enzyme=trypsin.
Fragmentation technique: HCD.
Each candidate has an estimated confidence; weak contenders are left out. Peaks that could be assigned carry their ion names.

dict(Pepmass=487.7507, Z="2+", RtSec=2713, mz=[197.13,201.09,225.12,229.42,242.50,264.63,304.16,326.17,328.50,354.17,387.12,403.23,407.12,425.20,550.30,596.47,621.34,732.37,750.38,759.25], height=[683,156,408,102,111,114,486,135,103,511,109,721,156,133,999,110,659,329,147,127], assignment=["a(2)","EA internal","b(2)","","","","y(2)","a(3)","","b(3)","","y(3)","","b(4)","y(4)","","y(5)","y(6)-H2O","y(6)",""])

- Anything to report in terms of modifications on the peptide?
  Yes, this peptide carries cyclisation to pyroglutamate on the N-terminus.

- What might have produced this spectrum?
  (-17.03)-QLEAFVER (99%)